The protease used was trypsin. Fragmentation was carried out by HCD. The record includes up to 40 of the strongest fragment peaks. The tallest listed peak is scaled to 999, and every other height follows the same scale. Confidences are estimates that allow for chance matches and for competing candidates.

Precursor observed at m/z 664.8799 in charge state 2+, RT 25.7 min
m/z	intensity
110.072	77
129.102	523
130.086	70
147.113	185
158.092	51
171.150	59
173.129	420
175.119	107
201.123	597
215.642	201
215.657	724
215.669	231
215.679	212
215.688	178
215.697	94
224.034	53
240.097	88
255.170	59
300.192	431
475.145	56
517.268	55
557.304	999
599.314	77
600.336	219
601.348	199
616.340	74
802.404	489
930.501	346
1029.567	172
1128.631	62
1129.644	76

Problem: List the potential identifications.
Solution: TVVVKGEVNANAK
Posterior probability: 99%
Not ruled out: none

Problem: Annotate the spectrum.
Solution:
129.102	y1-18
130.086	y1-17
147.113	y1
173.129	a2
201.123	b2
300.192	b3
517.268	y5
599.314	y6-17
616.340	y6
802.404	y8
930.501	y9
1029.567	y10
1128.631	y11
1129.644	y11 isotope

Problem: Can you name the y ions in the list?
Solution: y1, y5, y6, y8, y9, y10 and y11.

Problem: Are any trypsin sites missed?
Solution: Cleavage did not occur after K5; the total is 1.